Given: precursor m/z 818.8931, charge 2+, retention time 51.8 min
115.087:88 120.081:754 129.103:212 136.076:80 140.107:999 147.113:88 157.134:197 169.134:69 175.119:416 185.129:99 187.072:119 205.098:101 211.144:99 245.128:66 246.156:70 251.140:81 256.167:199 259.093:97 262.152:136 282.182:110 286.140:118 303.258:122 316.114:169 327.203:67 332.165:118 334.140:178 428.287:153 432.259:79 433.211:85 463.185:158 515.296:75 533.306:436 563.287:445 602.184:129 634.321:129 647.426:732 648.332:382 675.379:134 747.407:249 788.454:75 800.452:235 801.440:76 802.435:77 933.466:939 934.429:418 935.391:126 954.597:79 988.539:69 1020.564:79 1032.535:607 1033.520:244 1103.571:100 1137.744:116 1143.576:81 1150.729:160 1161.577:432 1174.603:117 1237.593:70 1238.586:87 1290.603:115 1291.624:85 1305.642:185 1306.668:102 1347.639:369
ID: AAFGEEVDAVDTGISR - 99%
Theoretical neutral mass: 1635.7740 Da
Precursor error: -1.5 ppm
Share of listed intensity explained: 44%
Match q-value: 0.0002
Protein's organism: Homo sapiens
Observed mass: 1635.772 Da
Order taken from the database: A1-F3, G4-E5, D8-A9, G13-I14
Fragment annotation:
115.087 88 a2
120.081 754 imm F
129.103 212 none
136.076 80 none
140.107 999 none
147.113 88 none
157.134 197 none
169.134 69 none
175.119 416 y1
185.129 99 none
187.072 119 none
205.098 101 none
211.144 99 none
245.128 66 y2-17
246.156 70 none
251.140 81 none
256.167 199 none
259.093 97 none
262.152 136 y2
282.182 110 none
286.140 118 internal VDA
303.258 122 none
316.114 169 internal GEE
327.203 67 none
332.165 118 none
334.140 178 internal FGE
428.287 153 none
432.259 79 y4
433.211 85 none
463.185 158 internal FGEE
515.296 75 y5-18
533.306 436 y5
563.287 445 none
602.184 129 none
634.321 129 none
647.426 732 none
648.332 382 y6
675.379 134 none
747.407 249 y7
788.454 75 none
800.452 235 none
801.440 76 none
802.435 77 none
933.466 939 y9
934.429 418 none
935.391 126 none
954.597 79 none
988.539 69 none
1020.564 79 none
1032.535 607 y10
1033.520 244 none
1103.571 100 none
1137.744 116 none
1143.576 81 y11-18
1150.729 160 none
1161.577 432 y11
1174.603 117 none
1237.593 70 none
1238.586 87 none
1290.603 115 none
1291.624 85 none
1305.642 185 none
1306.668 102 none
1347.639 369 y13

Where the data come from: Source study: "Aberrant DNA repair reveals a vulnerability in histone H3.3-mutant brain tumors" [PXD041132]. Organism of origin: Homo sapiens. Recorded for this sample: strain: U2OS; material: cells (histone gel bands from total extract). Peptides were generated by digestion with trypsin. The measurements used Q Exactive HF as the mass spectrometer and HCD for fragmentation.